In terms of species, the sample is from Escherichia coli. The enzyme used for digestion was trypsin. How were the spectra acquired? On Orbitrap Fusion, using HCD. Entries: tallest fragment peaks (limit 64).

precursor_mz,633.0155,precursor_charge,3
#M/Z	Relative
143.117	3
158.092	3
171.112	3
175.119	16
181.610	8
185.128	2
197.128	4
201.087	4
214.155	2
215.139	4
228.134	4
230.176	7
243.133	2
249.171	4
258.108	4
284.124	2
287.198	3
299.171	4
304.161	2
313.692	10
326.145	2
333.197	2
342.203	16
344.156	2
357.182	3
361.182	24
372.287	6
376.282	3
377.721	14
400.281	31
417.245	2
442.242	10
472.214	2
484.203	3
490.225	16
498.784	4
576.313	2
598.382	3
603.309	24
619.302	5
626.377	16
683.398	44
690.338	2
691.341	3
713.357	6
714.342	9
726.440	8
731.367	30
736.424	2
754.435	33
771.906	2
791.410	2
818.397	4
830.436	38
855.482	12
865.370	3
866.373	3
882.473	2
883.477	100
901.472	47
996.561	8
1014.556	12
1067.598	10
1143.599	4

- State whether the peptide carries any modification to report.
  Yes, the peptide carries a TMT 6/10/11-plex tag on the N-terminus.

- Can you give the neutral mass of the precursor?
  1896.025 Da, the result of (m/z minus 1.00728) times 3.

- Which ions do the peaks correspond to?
  - y1, 175.119
- y2, 304.161
- y3, 361.182
- y4, 490.225
- y5, 603.309
- y6, 731.367
- y7, 830.436
- y8, 901.472
- y9, 1014.556
- y10, 1143.599
- b4, 626.377
- b5, 683.398
- b6, 754.435
- b7, 883.477
- b8, 996.561
- b9, 1067.598
- y1-NH3, 158.092
- y3-NH3, 344.156
- y4-H2O, 472.214
- y6-H2O, 713.357
- y6-NH3, 714.342
- y6-H2O(2+), 357.182
- b6-H2O, 736.424
- a7, 855.482
- internal-AV-CO, 143.117
- internal-AV, 171.112
- internal-IA, 185.128
- internal-AE, 201.087
- internal-EI-CO, 215.139
- internal-VQ, 228.134
- internal-EI, 243.133
- internal-EGA, 258.108
- internal-PEG, 284.124
- internal-AVQ, 299.171
- internal-PEGAE, 484.203

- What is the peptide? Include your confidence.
  [TMT6plex]-GLPEGAEIAVQLEGER
Confidence in the match: 0.99
Not ruled out: none in contention

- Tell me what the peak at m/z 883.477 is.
  That's b7 at m/z 883.477, in other words the first 7 residues (GLPEGAE), charge 1+.